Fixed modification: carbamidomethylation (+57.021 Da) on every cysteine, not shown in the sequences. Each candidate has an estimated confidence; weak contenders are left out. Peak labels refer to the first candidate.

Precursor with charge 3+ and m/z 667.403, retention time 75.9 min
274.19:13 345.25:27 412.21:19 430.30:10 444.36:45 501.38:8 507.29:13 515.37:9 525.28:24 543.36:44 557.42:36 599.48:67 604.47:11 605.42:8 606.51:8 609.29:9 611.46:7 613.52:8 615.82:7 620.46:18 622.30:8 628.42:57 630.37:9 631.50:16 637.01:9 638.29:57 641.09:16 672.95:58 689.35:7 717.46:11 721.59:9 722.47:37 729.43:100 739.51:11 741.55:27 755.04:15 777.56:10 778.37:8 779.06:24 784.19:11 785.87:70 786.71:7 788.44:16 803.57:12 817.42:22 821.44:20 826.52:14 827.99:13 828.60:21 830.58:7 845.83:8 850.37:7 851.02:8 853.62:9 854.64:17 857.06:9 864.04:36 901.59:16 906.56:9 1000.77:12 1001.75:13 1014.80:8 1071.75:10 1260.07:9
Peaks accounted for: 274.19 y2 +VR | 345.25 y3 +A | 444.36 y4 +V | 557.42 y5 +L | 628.42 y6 +A | 741.55 y7 +L | 854.64 y8 +I | 1001.75 y9 +M[Oxidation] | 501.38 y9 2+ | 599.48 y11 2+ +PV | 672.95 y12 2+ +F | 729.43 y13 2+ +I | 785.87 y14 2+ +I | 821.44 y15 2+ +A | 857.06 y16 2+ +A | 906.56 y17 2+ +V | 430.30 b5 | 543.36 b6 +I | 803.57 b8 +IF | 630.37 b12 2+ | 722.47 b14 2+ +LA | 779.06 b15 2+ +L | 828.60 b16 2+ +V | 864.04 b17 2+ +A | 611.46 y6-NH3 | 412.21 b5-H2O | 525.28 b6-H2O | 515.37 a6
ID: STVAAIIFPVM[Oxidation]ILALVAVR
Confidence: 0.99
Alternative assignments: none found
PTMs: oxidation on M11
Molecular formula: C94H162N22O23S
Theoretical neutral mass: 1999.1904 Da
Intensity explained: 65%
Measured neutral mass: 1999.187 Da
Order taken from the database: S1-T2, P9-V10, V18-R19

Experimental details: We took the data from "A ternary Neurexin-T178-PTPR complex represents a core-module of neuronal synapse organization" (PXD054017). The study's record names Mus musculus and Rattus norvegicus. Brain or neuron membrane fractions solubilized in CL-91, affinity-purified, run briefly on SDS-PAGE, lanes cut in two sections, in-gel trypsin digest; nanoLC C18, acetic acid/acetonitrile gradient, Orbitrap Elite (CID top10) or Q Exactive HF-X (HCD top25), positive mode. Recorded for this sample: material: brain membrane fraction; treatment: affinity purification with anti-TAFA2; method: Orbitrap Elite, CID top10. Digestion was done with trypsin. How were the ions fragmented? By CID. Low-resolution MS/MS; allow 0.5 m/z on fragment masses.